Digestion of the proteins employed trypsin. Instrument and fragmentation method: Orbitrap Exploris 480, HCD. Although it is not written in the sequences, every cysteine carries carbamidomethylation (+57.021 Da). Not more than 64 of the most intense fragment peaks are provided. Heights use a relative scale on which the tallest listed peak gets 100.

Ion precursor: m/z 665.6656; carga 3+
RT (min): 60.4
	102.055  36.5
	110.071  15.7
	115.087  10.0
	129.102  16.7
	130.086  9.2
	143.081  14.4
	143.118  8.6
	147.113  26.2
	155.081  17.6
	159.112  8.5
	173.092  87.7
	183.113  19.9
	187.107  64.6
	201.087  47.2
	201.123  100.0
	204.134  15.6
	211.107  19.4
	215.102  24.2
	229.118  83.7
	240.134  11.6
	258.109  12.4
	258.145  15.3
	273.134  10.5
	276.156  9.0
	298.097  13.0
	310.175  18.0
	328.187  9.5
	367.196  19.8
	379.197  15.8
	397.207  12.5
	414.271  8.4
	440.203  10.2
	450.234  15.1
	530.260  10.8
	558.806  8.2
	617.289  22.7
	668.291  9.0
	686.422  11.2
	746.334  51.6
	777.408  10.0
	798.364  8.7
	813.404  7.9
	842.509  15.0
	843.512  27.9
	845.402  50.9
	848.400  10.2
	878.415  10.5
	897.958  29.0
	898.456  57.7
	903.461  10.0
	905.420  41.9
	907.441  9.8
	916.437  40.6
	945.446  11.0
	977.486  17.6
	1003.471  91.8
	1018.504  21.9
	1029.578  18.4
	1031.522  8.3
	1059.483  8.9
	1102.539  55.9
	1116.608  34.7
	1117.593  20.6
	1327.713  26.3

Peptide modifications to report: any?
No.

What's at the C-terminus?
Lysine [K].

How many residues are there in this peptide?
Residues: 18.

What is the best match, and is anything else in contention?
AEGICHPIVLGNDETIEK, near certain

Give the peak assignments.
102.055  E immonium
110.071  H immonium
129.102  y1-H2O
130.086  y1-NH3
147.113  y1
173.092  a2
201.087  b2
258.109  b3
258.145  y2-H2O
276.156  y2
668.291  b6
848.400  y7
878.415  b8
897.958  y16++
898.456  y16++ isotope
905.420  y8
916.437  b17-NH3++
977.486  b9
1018.504  y9
1327.713  y12
Probable second peptide in the scan: EVVSAVESYYGK, charge 2, m/z 665.83; its peaks: y2 204.134, b2 229.118, b3 328.187, y3 367.196, y4 530.260, y5 617.289, y6 746.334, y7 845.402, y9 1003.471, y10 1102.539